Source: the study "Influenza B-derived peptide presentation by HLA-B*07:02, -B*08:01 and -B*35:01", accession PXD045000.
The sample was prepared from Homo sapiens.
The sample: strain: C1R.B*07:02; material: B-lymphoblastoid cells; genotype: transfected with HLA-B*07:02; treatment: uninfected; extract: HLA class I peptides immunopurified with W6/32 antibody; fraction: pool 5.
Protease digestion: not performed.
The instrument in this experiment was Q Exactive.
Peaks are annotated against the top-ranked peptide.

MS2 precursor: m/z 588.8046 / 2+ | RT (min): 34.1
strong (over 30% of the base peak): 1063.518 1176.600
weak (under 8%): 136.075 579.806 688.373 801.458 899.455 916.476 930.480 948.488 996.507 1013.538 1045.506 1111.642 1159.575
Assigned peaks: 136.075 is imm Y | 688.373 is y5 | 801.458 is y6 | 899.455 is y7-NH3 | 930.480 is b7 | 996.507 is y8-NH3 | 1013.538 is y8 | 1045.506 is b8 | 1176.600 is precursor
Likeliest peptide: YPDLERRDL (near certain)
Mods: none
Precursor error: +1.0 ppm
Matched intensity: 74%
Cleavages seen: 5 of 8
Protein: PHD finger protein 10 (PHF10, Q8WUB8)
Position in protein: 107-115
Organism: Homo sapiens
Stretches of unproven order: P2-D3, E5-R7